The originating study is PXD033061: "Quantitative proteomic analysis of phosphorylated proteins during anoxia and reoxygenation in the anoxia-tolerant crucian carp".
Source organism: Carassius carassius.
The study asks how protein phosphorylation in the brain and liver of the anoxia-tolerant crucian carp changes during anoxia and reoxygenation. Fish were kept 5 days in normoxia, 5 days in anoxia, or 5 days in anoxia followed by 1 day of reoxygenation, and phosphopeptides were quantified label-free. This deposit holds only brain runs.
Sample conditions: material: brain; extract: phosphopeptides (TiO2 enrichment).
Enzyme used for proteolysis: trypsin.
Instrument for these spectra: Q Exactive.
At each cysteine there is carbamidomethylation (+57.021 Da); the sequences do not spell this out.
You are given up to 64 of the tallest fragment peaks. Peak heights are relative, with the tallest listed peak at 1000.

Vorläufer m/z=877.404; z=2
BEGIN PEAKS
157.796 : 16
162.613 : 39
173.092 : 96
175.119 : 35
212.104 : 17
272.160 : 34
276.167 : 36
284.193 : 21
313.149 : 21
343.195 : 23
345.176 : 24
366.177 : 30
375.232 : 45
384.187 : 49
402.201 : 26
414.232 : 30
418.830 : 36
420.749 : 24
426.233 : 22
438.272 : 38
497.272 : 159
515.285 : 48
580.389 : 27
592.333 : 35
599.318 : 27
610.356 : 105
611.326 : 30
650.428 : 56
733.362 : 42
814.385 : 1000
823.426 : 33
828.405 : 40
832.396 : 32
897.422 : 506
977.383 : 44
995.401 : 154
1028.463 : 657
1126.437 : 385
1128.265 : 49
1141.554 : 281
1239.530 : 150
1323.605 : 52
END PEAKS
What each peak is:
b2	173.092
y1	175.119
internal TGL	272.160
y2	276.167
internal ATGL	343.195
b4	345.176
y3	375.232
b5-H2O	384.187
b5	402.201
b6-H2O	497.272
b6	515.285
b7-H2O	610.356
y6	814.385
p-H3PO4²⁺	828.405
y7-H3PO4	897.422
y7-H2O	977.383
y7	995.401
y8-H3PO4	1028.463
y8	1126.437
y9-H3PO4	1141.554
y9	1239.530
Peptide call: TAATGLLMT[Phospho]PY[Phospho]VVTR, 0.99
Mods: phosphorylation on T9 and phosphorylation on Y11
Molecular formula: C71H122N18O27P2S
Calculated mass: 1752.7923 Da
Stretches of unproven order: T1-A2, A3-T4, P10-V12